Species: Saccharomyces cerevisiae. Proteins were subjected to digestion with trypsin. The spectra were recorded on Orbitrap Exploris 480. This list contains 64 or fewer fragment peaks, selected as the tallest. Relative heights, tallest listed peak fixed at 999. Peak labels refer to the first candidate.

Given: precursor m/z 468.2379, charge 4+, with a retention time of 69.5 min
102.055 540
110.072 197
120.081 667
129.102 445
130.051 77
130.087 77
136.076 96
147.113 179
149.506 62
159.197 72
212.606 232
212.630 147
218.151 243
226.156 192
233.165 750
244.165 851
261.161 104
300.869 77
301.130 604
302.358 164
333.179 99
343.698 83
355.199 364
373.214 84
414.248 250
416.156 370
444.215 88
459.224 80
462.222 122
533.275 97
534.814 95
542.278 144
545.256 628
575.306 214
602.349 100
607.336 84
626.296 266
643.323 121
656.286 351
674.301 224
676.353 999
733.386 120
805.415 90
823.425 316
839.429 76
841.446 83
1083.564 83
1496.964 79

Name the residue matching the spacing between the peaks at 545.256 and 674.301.
Gap 129.045: glutamate (E), residue mass 129.043.

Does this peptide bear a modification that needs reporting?
No modifications to list.

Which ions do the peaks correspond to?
[(147.113, "y1"), (244.165, "y2"), (373.214, "y3"), (545.256, "y5"), (674.301, "y6"), (301.130, "b2"), (416.156, "b3"), (626.296, "b5"), (1083.564, "b9"), (542.278, "b9++"), (129.102, "y1-H2O"), (130.087, "y1-NH3"), (226.156, "y2-H2O"), (355.199, "y3-H2O"), (656.286, "y6-H2O"), (533.275, "b9-H2O++"), (102.055, "imm. E"), (110.072, "imm. H"), (136.076, "imm. Y")]

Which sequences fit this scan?
YHDPIKLSELEGDEPK
Assignment confidence: very strong
Could also be: none in contention
Probably mixed in: LFTLEDAK, 2+, precursor 468.76. Ions: y2 218.151, b2 261.161, y3 333.179, y4 462.222, y5 575.306, y6 676.353, y7 823.425